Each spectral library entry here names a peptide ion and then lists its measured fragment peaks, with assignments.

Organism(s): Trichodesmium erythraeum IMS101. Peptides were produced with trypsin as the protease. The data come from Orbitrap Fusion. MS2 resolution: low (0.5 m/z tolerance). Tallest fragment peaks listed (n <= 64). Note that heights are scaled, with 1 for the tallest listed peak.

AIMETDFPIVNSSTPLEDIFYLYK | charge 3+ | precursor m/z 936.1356
157.1 = 0.413 [a2]
185.0 = 0.688 [b2]
211.2 = 0.458
310.2 = 0.548 [y2]
311.2 = 0.229
325.1 = 0.235
329.1 = 0.329
340.1 = 0.340
358.1 = 0.228
389.1 = 0.275
409.3 = 0.254
417.0 = 0.258
423.3 = 0.283 [y3]
424.2 = 0.372
445.2 = 0.272 [b4]
455.1 = 0.365
483.2 = 0.409
494.2 = 0.323
495.3 = 0.238
511.2 = 0.267
527.3 = 1.000
528.0 = 0.225
528.5 = 0.220
539.3 = 0.245
540.2 = 0.366
542.3 = 0.319
566.2 = 0.283
568.3 = 0.356 [y4-H2O]
586.3 = 0.620 [y4]
609.3 = 0.257
636.2 = 0.324
646.3 = 0.269
650.9 = 0.236 [y10 2+ or b12-H2O 2+]
699.3 = 0.289
710.3 = 0.217
715.2 = 0.306
733.3 = 0.351 [y5]
734.3 = 0.412
746.2 = 0.223
768.6 = 0.414
775.1 = 0.294
776.4 = 0.216
779.3 = 0.236 [y13-H2O 2+]
790.3 = 0.272 [b7-H2O]
792.3 = 0.384
808.4 = 0.244 [b7]
846.5 = 0.354 [y6]
878.5 = 0.277
886.6 = 0.223
890.3 = 0.353
916.3 = 0.224
951.0 = 0.265
962.4 = 0.278
995.4 = 0.430
1018.5 = 0.302 [b9]
1019.5 = 0.341
1087.5 = 0.231
1090.5 = 0.381 [y8]
1091.4 = 0.325 [y8 isotope]
1231.6 = 0.236 [b11]
1300.6 = 0.610 [y10]
1301.7 = 0.390 [y10 isotope]
1367.1 = 0.294
1479.8 = 0.268
Estimated confidence: firm, 99%

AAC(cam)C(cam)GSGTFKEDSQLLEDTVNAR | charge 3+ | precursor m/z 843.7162
133.1 = 0.230
136.1 = 0.087
175.2 = 0.109 [y1]
178.1 = 0.098
199.1 = 0.106
232.1 = 0.100
303.1 = 0.109 [b3]
321.1 = 0.093
328.2 = 0.101
343.2 = 0.087 [y3-NH3]
344.1 = 0.103
360.1 = 0.127 [y3]
445.2 = 0.097 [b4-H2O]
459.2 = 0.168 [y4]
464.2 = 0.089
529.3 = 0.120
545.2 = 0.083
560.3 = 0.533 [y5]
561.3 = 0.226 [y5 isotope]
568.2 = 0.090
572.3 = 0.091
606.2 = 0.148
641.2 = 0.082
659.2 = 0.088
675.3 = 0.375 [y6]
675.8 = 0.098
676.3 = 0.201
688.1 = 0.103
689.3 = 0.093
710.4 = 0.099
728.2 = 0.135
729.2 = 0.084
736.8 = 0.108
762.4 = 0.121
765.5 = 0.240
786.4 = 0.164 [y7-H2O]
787.4 = 0.096
789.5 = 0.204
792.4 = 0.094
804.3 = 1.000 [y7]
805.4 = 0.551 [y7 isotope]
806.5 = 0.092
813.5 = 0.125
883.4 = 0.106 [y15 2+]
894.4 = 0.090
902.8 = 0.090
917.4 = 0.664 [y8]
918.5 = 0.483 [y8 isotope]
919.4 = 0.091
1015.9 = 0.107
1024.4 = 0.397
1030.5 = 0.219 [y9]
1031.5 = 0.182 [y9 isotope]
1034.0 = 0.096 [y19 2+]
1114.9 = 0.104
1122.5 = 0.083
1142.5 = 0.084 [b21 2+]
1143.3 = 0.086
1154.5 = 0.116
1158.5 = 0.108 [y10]
1199.5 = 0.102
1245.7 = 0.100 [y11]
1246.6 = 0.180
1360.6 = 0.176 [y12]
Estimated confidence: firm, 99%